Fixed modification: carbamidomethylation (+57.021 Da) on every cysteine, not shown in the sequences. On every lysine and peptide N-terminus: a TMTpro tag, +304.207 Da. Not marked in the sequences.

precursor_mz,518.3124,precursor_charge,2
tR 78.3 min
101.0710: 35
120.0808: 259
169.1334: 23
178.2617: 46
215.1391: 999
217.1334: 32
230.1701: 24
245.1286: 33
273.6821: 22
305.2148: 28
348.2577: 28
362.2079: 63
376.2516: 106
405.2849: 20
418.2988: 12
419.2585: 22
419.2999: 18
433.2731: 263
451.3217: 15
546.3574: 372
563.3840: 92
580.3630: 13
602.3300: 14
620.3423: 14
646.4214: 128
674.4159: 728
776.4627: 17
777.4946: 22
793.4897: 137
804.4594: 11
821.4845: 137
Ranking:
#1 AGLQFPV | highly likely
Theoretical neutral mass: 1034.6085 Da
Error: +1.7 ppm
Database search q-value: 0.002
Labelled peaks: 215.1391 y2 | 362.2079 y3 | 376.2516 b1 | 433.2731 b2 | 546.3574 b3 | 674.4159 b4 | 821.4845 b5 | 804.4594 b5-NH3 | 348.2577 a1 | 646.4214 a4 | 793.4897 a5 | 217.1334 internal-FP-CO | 245.1286 internal-FP | 101.0710 imm Q | 120.0808 imm F | 305.2148 whole tag

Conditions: Species of origin: Mus musculus. Sample conditions: material: heart. The protease here was trypsin. Instrument: Orbitrap Fusion Lumos, HCD.